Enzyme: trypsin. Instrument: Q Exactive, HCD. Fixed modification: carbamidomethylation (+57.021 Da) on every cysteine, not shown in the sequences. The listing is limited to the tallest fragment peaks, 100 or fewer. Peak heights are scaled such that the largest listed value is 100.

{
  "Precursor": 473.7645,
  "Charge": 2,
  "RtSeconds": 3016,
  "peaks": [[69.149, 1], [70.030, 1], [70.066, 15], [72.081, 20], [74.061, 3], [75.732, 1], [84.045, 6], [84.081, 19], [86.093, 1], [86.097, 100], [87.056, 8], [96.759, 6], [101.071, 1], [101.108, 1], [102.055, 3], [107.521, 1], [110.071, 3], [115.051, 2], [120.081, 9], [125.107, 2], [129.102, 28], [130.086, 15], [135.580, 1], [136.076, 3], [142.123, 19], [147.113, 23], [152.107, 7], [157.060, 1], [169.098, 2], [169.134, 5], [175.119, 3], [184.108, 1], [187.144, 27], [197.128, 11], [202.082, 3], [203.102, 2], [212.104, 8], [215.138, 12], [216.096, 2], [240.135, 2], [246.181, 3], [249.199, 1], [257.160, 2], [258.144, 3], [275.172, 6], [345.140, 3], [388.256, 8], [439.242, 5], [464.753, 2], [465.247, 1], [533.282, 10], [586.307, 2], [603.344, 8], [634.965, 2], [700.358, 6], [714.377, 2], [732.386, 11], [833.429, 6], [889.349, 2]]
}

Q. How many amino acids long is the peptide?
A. The peptide is 8 residues long.

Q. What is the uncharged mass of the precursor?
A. 945.514 Da; that is (m/z − 1.00728) times 2.

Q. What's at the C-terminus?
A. Lysine (K).

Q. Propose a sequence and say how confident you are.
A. LTESQLQK
ID confidence: 99%

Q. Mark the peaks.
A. 147.113 is y1, 275.172 is y2, 388.256 is y3, 603.344 is y5, 732.386 is y6, 833.429 is y7, 215.138 is b2, 129.102 is y1-H2O, 130.086 is y1-NH3, 257.160 is y2-H2O, 258.144 is y2-NH3, 714.377 is y6-H2O, 197.128 is b2-H2O, 187.144 is a2, 464.753 is parent-H2O 2+, 465.247 is parent-NH3 2+, 216.096 is int. SQ, 345.140 is int. ESQ, 74.061 is imm(T), 84.045 is imm(E-H2O), 84.081 is imm(K-NH3), 86.097 is imm(L/I), 101.071 is imm(Q), 101.108 is imm(K), 102.055 is imm(E)

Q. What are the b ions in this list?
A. b2.

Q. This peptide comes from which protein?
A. GrpE protein homolog (TRIADDRAFT_21754, B3RNA7, Trichoplax adhaerens), residues 120 to 127.

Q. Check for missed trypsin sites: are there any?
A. Missed sites: 0.

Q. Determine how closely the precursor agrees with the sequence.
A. Theoretical m/z = 473.7638, thus error = +1.4 ppm.